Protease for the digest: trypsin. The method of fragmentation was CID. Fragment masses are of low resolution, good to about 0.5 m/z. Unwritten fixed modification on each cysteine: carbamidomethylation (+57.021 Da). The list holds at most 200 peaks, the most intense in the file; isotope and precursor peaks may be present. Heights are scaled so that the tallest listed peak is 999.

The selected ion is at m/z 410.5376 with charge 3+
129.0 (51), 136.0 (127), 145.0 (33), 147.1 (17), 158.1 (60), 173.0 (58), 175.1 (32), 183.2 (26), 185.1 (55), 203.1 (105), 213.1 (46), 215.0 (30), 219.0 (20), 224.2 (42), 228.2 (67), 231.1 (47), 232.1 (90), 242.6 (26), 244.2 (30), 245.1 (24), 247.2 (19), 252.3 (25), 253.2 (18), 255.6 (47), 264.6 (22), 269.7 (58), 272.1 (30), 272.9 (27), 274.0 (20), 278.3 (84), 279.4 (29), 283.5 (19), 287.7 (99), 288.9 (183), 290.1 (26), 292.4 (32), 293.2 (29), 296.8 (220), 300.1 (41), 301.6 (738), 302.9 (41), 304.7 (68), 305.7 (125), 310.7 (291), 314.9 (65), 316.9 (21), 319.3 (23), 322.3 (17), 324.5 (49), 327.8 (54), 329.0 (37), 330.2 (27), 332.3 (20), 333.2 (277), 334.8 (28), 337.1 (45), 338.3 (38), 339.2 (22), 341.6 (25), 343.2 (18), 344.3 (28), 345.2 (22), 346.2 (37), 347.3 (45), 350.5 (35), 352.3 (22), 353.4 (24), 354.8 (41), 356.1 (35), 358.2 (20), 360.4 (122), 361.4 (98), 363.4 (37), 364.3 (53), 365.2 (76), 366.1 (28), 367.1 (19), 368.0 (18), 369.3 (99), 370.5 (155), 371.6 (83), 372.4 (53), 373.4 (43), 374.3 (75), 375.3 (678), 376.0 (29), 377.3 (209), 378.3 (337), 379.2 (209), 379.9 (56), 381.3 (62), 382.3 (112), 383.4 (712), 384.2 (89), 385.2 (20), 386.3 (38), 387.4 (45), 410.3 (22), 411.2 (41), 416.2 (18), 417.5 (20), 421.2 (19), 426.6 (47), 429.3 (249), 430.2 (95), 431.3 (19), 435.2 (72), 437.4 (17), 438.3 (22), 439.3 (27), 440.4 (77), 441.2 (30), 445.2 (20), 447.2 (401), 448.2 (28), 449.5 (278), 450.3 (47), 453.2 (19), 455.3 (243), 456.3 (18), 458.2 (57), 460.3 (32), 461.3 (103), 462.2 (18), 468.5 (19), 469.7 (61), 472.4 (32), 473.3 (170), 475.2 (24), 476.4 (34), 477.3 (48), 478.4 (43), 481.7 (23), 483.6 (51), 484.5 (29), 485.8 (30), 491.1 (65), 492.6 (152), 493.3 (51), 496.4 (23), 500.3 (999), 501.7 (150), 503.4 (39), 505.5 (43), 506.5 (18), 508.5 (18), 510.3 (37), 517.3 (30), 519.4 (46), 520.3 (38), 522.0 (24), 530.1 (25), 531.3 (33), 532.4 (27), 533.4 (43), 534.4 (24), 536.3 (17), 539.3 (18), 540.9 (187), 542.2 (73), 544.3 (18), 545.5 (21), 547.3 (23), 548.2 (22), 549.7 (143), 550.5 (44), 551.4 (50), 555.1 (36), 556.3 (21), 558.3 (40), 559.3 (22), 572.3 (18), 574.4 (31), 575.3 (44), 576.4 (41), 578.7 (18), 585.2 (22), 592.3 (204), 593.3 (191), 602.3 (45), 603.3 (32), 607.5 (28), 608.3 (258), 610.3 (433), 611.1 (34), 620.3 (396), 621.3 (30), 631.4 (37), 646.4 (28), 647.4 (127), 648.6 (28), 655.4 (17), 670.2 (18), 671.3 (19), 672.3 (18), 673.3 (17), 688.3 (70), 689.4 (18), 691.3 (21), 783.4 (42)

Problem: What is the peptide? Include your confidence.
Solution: KVSGTM(+15.99)YNTGR 99%

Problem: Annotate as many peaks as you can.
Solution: 136.0 immonium Y, 175.1 y1, 232.1 y2, 296.8 y5-H2O++, 301.6 b6-H2O++, 305.7 y5++, 310.7 b6++, 333.2 y3, 383.4 b7-H2O++, 429.3 y4-H2O, 447.2 y4, 448.2 y4 isotope, 455.3 b5-H2O, 456.3 b5-H2O isotope, 473.3 b5, 501.7 y9++, 592.3 y5-H2O or a6, 610.3 y5, 611.1 y5 isotope, 620.3 b6, 621.3 b6 isotope, 783.4 b7

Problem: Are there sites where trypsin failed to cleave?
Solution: 1 altogether: after K1.

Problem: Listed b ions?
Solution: b5, b6 and b7.

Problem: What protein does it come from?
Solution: Carbonic anhydrase-related protein 10 (Ca10, P61215, Mus musculus), residues 93 to 103; number of other genes with the same peptide: 3.

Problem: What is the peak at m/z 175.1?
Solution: m/z 175.1 is due to y1, that is, the last residue (R), charge 1+.